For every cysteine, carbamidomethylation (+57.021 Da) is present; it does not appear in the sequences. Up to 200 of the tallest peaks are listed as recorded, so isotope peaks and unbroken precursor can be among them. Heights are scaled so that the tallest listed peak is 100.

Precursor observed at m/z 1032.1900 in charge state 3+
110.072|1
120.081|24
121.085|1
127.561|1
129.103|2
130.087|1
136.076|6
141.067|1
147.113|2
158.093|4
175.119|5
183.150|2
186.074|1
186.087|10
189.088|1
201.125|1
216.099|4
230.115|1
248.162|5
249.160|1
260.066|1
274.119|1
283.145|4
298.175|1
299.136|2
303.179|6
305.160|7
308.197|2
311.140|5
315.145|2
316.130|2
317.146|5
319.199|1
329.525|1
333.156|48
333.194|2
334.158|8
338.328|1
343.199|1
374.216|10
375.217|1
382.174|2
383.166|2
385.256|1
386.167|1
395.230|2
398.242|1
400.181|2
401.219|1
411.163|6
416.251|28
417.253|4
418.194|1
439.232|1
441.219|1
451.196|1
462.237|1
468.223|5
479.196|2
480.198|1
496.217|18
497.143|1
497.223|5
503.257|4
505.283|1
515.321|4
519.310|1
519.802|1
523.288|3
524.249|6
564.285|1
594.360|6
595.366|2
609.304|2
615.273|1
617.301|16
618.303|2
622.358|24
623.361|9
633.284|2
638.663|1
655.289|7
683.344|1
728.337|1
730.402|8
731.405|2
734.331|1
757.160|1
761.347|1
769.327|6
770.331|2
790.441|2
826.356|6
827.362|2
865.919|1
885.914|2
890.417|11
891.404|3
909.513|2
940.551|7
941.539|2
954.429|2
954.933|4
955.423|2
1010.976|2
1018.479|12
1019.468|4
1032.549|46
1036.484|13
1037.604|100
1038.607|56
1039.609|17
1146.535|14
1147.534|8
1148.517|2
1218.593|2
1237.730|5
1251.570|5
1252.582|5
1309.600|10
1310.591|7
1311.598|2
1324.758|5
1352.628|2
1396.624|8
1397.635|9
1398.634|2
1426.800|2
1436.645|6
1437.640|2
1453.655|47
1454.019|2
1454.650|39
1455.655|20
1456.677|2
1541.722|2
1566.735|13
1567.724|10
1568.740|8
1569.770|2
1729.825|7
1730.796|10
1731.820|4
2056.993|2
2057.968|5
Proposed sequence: DSAHLMNGPISQTTSQTSSIPPLSQVPATK as its M+1 isotope
Chance of being right: 85%
Lower-ranked matches: DSAHLMNGPISQTTSQ[Deamidated]TSSIPPLSQVPATK (prob. 5%)
Modifications: none | Chemical formula: C131H217N37O47S | Share of listed intensity explained: 54% | Organism: Homo sapiens
Peak assignments (best match): y10 (1037.604), y10 isotope (1038.607), b14 (1453.655), b14 isotope (1454.650), y4 (416.251), int(PPLSQV) (622.358), b14 2nd isotope (1455.655), y10 2nd isotope (1039.609), b12-H2O(2+) (617.301), b10 (1036.484), b10-H2O (1018.479), int(PPLSQV) isotope (623.361), y7 (730.402), b6 (655.289), y9 (940.551), b5 (524.249), b4 (411.163), b8 (826.356), b14-NH3 (1436.645), b7 (769.327), int(SQT) (317.146), b12 (1251.570), y13 (1324.758), b12 isotope (1252.582), y12 (1237.730), y2 (248.162), b10-NH3 (1019.468), int(SQ) (216.099), y5 (515.321), y4 isotope (417.253), int(PPLSQ) (523.288), int(IPP) (308.197), b8 isotope (827.362), b13 (1352.628), y7 isotope (731.405), b14-NH3 isotope (1437.640), int(SQT-H2O) (299.136), b20 (2056.993), int(SIPP) (395.230), b7 isotope (770.331), a4 (383.166), y1-H2O (129.103), y1 (147.113), imm. H (110.072), y5-H2O(2+) (249.160), y10(2+) (519.310), int(PIS) (298.175), y4-H2O (398.242), int(QT) (230.115), int(SQTT) (418.194), y3 (319.199), int(IS) (201.125), int(TS) (189.088), y1-NH3 (130.087)

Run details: Sampled organism(s): Homo sapiens. Experimental condition: strain: HEK293T; material: cells; method: Q Exactive, data-dependent MS/MS. The protease used was trypsin. Fragment ions were generated by HCD.